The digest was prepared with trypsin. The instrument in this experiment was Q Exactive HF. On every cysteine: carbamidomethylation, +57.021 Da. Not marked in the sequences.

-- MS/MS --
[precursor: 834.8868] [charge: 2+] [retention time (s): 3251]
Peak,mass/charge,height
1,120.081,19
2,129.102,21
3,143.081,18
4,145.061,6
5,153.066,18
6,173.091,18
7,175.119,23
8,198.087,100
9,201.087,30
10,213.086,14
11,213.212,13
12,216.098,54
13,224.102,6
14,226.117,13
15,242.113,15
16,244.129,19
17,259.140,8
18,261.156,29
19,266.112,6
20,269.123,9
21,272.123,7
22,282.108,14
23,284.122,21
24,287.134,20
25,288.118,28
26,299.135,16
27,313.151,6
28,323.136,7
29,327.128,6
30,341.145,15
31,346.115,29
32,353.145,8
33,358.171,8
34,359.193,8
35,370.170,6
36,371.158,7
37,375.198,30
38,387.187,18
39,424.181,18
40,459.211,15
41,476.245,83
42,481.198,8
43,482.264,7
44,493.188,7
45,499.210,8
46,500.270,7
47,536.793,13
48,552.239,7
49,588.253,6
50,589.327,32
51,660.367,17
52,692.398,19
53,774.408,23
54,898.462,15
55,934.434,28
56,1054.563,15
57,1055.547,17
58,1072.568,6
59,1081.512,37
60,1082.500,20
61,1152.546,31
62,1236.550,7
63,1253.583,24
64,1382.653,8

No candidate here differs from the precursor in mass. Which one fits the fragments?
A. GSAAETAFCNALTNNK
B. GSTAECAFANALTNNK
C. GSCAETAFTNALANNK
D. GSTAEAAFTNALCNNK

It's A: GSAAETAFCNALTNNK. Matched b and y fragment ions: 15 for A, 7 for B, 3 for C and 7 for D.

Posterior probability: 99%
Explained peaks: F immonium 120.081, y1-H2O 129.102, int(AA) 143.081, b2 145.061, int(TA) 173.091, b3-H2O 198.087, int(AE) 201.087, b3 216.098, y2-NH3 244.129, a4 259.140, y2 261.156, b4-H2O 269.123, int(AAE) 272.123, b4 287.134, int(CNA) 346.115, y3-NH3 358.171, y3 375.198, y4 476.245, int(AFCN) 493.188, b6-H2O 499.210, b7 588.253, y5 589.327, y6 660.367, y7 774.408, y8 934.434, y9 1081.512, y10 1152.546, y11-NH3 1236.550, y11 1253.583, y12 1382.653